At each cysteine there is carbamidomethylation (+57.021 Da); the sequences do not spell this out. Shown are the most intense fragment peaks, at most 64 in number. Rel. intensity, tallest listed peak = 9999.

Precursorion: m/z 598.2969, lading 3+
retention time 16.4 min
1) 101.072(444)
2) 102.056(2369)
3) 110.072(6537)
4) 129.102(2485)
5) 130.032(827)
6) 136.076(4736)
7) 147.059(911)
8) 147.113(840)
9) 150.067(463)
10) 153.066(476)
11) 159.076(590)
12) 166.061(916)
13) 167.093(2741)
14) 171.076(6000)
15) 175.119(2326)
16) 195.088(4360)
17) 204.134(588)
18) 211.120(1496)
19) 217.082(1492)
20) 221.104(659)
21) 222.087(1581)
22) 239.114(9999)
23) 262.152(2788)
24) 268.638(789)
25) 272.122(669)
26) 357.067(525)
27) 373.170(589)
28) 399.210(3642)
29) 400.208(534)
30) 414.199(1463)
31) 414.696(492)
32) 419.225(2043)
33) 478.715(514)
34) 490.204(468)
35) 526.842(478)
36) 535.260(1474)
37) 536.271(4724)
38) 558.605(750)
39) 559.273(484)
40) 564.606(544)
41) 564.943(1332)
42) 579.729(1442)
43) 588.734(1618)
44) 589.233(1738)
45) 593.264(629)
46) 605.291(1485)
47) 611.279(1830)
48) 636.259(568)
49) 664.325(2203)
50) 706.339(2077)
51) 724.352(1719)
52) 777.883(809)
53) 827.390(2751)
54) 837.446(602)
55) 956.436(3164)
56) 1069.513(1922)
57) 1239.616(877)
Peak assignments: 175.119 y1 +R, 262.152 y2 +S, 399.210 y3 +H, 536.271 y4 +H, 268.638 y4(2+), 664.325 y5 +Q, 827.390 y6 +Y, 414.199 y6(2+), 956.436 y7 +E, 478.715 y7(2+), 1069.513 y8 +L, 535.260 y8(2+), 1239.616 y10 +GL, 777.883 y13(2+) +TDV, 239.114 b2 +TH, 611.279 b6, 724.352 b7 +L, 837.446 b8 +L, 419.225 b8(2+), 221.104 b2-H2O, 593.264 b6-H2O, 706.339 b7-H2O, 211.120 a2, 217.082 int. TD, 272.122 int. DVG, 373.170 int. TDVG, 101.072 Imm-Q, 102.056 Imm-E, 110.072 Imm-H, 136.076 Imm-Y
Proposed peptide: THTDVGLLEYQHHSR
Certainty: 99%
Calculated monoisotopic mass: 1791.8652 Da | Intensity explained: 66% | Backbone bonds with an ion: 11 of 14 | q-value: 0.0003 | Observed mass: 1791.869 Da | Residues whose order the peaks leave open: T1-H2, T3-V5

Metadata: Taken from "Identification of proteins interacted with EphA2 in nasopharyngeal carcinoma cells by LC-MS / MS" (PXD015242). The sample is from Homo sapiens. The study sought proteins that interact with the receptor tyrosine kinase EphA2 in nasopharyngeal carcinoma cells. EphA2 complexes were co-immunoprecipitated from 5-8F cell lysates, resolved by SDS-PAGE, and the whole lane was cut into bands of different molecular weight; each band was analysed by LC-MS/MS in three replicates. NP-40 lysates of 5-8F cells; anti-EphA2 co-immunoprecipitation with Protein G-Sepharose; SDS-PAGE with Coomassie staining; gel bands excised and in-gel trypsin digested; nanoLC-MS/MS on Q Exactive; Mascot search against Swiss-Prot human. Recorded for this sample: strain: 5-8F nasopharyngeal carcinoma cell line; material: cell lysate; health: nasopharyngeal carcinoma; extract: anti-EphA2 co-immunoprecipitate, SDS-PAGE in-gel tryptic digest. Enzymatic digestion was performed using trypsin. MS instrument: Q Exactive | fragmentation: HCD.